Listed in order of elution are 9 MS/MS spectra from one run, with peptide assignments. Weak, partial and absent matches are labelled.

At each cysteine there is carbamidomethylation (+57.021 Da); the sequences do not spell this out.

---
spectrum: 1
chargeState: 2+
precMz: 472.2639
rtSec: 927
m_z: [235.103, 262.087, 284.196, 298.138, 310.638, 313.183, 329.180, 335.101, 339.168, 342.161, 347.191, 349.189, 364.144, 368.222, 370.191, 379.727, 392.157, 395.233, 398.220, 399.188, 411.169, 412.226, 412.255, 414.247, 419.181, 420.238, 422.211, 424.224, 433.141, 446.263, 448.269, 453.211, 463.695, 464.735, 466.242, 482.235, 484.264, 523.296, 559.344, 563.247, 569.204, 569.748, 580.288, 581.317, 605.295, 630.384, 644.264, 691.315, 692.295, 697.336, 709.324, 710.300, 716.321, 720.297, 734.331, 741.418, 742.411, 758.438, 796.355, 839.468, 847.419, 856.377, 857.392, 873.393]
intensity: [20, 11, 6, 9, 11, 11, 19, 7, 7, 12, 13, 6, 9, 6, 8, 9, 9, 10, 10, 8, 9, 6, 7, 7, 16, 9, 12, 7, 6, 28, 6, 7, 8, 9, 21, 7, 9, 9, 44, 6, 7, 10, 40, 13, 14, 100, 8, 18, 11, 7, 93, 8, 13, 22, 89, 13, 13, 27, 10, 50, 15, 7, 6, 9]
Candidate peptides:
#1 NAQAIVEAK - almost certain
Modifications: none
Calculated monoisotopic mass: 942.5134 Da
Organism: Flavobacterium johnsoniae
Fragment annotation: 347.19: y3+, 446.26: y4+, 559.34: y5+, 630.38: y6+, 758.44: y7+, 379.73: y7++, 329.18: y3-H2O+, 741.42: y7-NH3+, 284.20: int AIV, 412.26: int QAIV

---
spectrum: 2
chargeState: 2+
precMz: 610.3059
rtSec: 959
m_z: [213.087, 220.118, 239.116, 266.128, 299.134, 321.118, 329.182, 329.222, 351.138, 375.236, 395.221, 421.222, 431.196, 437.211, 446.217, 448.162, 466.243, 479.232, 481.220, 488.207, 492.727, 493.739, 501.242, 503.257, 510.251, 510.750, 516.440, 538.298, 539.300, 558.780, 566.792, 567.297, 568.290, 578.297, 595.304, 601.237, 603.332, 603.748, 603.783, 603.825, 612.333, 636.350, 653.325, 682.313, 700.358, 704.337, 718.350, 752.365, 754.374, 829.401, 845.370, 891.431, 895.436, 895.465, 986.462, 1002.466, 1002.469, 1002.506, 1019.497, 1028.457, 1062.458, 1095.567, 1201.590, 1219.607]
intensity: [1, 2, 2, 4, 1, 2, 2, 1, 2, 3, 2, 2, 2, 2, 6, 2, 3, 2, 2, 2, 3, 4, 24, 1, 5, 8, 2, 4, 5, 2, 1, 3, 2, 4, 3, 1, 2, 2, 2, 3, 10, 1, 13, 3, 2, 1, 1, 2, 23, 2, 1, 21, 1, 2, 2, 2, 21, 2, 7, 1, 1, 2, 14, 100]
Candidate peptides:
#1 SIQHTDYISR - almost certain
Modifications: none
Calculated monoisotopic mass: 1218.5993 Da
Organism: Flavobacterium johnsoniae
Fragment annotation: 375.24: y3+, 538.30: y4+, 653.33: y5+, 754.37: y6+, 891.43: y7+, 446.22: y7++, 1019.50: y8+, 510.25: y8++, 566.79: y9++, 329.18: b3+, 466.24: b4+, 567.30: b5+, 682.31: b6+, 845.37: b7+, 437.21: y7-H2O++, 1002.47: y8-NH3+, 501.24: y8-H2O++, 1028.46: b9-NH3+, 1219.61: prec+

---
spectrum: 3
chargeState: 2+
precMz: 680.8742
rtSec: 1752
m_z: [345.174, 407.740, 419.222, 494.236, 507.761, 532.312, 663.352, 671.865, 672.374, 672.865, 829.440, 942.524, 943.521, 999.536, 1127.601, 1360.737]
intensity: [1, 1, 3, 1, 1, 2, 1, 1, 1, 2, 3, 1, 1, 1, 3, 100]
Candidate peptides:
#1 ARINAATMIGQSK - highly likely
Modifications: none
Calculated monoisotopic mass: 1359.7293 Da
Fragment annotation: 419.22: y4+, 532.31: y5+, 663.35: y6+, 829.44: b8+, 942.52: b9+, 999.54: b10+, 1127.60: b11+, 345.17: y3-NH3+, 671.87: prec-H2O++, 1360.74: prec+, 943.52: b9+ isotope

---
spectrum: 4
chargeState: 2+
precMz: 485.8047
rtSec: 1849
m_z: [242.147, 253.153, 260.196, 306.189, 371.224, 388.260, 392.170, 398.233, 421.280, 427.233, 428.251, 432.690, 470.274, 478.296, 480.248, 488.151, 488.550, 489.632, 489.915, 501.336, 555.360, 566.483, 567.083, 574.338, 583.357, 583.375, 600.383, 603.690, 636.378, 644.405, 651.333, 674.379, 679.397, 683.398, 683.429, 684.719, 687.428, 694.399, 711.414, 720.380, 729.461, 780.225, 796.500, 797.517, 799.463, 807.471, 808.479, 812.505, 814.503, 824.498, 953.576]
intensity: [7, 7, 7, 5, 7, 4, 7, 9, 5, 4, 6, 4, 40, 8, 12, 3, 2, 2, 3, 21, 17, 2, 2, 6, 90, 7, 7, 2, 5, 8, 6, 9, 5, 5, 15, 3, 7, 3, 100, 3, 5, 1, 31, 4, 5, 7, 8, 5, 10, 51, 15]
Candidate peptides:
#1 RIAELQLK - almost certain
Modifications: none
Calculated monoisotopic mass: 969.5971 Da
Fragment annotation: 260.20: y2+, 388.26: y3+, 501.34: y4+, 814.50: y7+, 470.27: b4+, 583.36: b5+, 711.41: b6+, 824.50: b7+, 371.22: y3-NH3+, 683.40: y6-H2O+, 796.50: y7-H2O+, 694.40: b6-NH3+, 807.47: b7-NH3+, 555.36: a5+

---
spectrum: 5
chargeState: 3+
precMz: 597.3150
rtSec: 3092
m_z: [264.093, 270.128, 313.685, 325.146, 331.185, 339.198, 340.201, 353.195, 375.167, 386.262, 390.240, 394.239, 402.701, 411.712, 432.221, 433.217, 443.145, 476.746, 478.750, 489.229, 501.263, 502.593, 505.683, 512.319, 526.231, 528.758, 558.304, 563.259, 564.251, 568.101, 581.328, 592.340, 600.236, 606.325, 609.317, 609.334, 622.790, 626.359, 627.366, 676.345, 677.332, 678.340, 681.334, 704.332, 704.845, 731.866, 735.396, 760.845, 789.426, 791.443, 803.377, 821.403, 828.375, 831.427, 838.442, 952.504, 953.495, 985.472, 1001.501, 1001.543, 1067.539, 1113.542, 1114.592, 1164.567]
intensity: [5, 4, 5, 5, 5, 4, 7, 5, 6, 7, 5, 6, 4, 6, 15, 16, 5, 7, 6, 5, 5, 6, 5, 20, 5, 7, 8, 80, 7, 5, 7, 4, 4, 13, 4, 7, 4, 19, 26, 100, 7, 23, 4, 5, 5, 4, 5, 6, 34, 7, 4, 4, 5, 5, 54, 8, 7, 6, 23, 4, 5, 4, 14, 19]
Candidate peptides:
#1 KAIAQNPDYLIMQER - almost certain
Modifications: none
Calculated monoisotopic mass: 1788.9193 Da
Fragment annotation: 432.22: y3+, 563.26: y4+, 676.35: y5+, 789.43: y6+, 952.50: y7+, 476.75: y7++, 1067.54: y8+, 1164.57: y9+, 831.43: y14++, 512.32: b5+, 626.36: b6+, 313.69: b6++, 838.44: b8+, 1001.50: b9+, 501.26: b9++, 1114.59: b10+, 609.33: b6-NH3+, 821.40: b8-NH3+, 390.24: int YLI

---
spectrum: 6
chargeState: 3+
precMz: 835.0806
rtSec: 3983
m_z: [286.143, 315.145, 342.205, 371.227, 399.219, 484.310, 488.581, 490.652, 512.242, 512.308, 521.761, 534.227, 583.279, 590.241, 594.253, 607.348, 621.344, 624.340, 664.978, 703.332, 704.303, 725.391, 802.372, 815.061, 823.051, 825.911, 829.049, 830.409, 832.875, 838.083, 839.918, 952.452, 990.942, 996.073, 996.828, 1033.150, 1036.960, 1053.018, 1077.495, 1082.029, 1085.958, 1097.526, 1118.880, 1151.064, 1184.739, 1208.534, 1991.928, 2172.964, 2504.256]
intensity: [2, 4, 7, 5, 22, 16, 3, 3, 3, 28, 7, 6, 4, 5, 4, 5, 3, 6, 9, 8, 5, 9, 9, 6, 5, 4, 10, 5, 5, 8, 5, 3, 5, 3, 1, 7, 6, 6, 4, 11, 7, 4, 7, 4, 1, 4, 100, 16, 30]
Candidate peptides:
#1 LDIGIPEDGIAEQSSSKDTQFPR - about even
Fragment annotation: 825.91: y15++, 1991.93: y18+, 1053.02: y19++, 342.21: b3+, 399.22: b4+, 512.31: b5+, 371.23: a4+, 484.31: a5+, 286.14: int DIG

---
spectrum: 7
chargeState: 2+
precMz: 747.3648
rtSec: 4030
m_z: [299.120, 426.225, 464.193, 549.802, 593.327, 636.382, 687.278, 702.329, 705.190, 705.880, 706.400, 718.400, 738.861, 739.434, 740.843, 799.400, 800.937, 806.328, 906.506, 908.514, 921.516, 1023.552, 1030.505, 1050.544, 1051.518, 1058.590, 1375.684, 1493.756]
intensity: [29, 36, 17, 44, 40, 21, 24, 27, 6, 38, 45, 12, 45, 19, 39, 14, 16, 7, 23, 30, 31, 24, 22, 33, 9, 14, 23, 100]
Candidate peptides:
#1 EWQESQLEFGLK - highly likely
Modifications: none
Calculated monoisotopic mass: 1492.7198 Da
Organism: Flavobacterium johnsoniae
Fragment annotation: 593.33: y5+, 706.40: y6+, 921.52: y8+, 1050.54: y9+, 738.86: prec-NH3++

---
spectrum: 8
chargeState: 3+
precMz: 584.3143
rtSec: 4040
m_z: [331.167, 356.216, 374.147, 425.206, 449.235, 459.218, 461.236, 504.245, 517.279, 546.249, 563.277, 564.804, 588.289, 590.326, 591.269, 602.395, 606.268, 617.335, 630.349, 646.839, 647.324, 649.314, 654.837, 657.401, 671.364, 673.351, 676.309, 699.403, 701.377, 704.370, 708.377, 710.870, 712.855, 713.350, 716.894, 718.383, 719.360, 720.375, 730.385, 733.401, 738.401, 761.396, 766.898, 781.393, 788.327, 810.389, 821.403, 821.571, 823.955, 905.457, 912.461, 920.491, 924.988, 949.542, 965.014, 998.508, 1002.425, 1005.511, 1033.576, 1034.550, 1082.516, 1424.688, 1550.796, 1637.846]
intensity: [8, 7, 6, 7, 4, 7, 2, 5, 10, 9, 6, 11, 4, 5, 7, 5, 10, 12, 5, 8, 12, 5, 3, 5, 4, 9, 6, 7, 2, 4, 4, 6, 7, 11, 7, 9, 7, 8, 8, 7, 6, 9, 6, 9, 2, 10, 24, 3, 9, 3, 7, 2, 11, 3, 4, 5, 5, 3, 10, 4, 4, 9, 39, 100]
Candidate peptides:
#1 ISLEQFLVSKNESEK - almost certain
Modifications: none
Calculated monoisotopic mass: 1749.9149 Da
Organism: Flavobacterium johnsoniae
Fragment annotation: 606.27: y5+, 821.40: y7+, 517.28: y9++, 654.84: y11++, 719.36: y12++, 1550.80: y13+, 1637.85: y14+, 718.38: b6+, 630.35: b11++, 738.40: b13++, 766.90: y13-H2O++, 459.22: int SKNE

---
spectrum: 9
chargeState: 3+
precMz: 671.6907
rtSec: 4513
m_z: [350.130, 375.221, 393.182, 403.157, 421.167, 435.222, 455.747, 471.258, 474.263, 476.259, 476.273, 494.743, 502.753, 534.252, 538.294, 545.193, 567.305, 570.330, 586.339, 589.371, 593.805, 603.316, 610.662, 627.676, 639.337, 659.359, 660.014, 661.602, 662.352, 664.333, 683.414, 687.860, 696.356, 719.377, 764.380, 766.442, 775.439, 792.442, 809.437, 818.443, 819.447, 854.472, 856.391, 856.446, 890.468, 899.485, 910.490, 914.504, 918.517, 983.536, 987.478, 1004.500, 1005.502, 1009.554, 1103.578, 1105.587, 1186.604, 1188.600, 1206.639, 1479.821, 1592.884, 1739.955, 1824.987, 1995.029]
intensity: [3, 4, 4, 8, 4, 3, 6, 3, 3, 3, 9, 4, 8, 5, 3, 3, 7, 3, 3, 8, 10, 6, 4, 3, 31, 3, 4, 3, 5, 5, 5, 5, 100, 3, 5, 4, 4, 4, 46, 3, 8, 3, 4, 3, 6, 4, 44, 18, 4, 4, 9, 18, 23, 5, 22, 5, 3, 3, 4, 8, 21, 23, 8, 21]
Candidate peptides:
#1 DASFIKLDNVTLGYTLDK - almost certain
Modifications: none
Calculated monoisotopic mass: 2012.0466 Da
Organism: Flavobacterium johnsoniae
Fragment annotation: 375.22: y3+, 476.27: y4+, 639.34: y5+, 696.36: y6+, 809.44: y7+, 910.49: y8+, 455.75: y8++, 1009.55: y9+, 1479.82: y13+, 1592.88: y14+, 1739.96: y15+, 421.17: b4+, 534.25: b5+, 662.35: b6+, 775.44: b7+, 890.47: b8+, 1004.50: b9+, 502.75: b9++, 1103.58: b10+, 659.36: b12++, 687.86: b13++, 1105.59: y10-H2O+, 403.16: b4-H2O+, 987.48: b9-NH3+, 1186.60: b11-H2O+, 593.81: b11-H2O++, 435.22: int TLGY, 471.26: int KLDN

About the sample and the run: The sample derives from Flavobacterium johnsoniae. Sample conditions: medium: CYE medium. Cleavage enzyme: trypsin. Spectra from timsTOF Pro.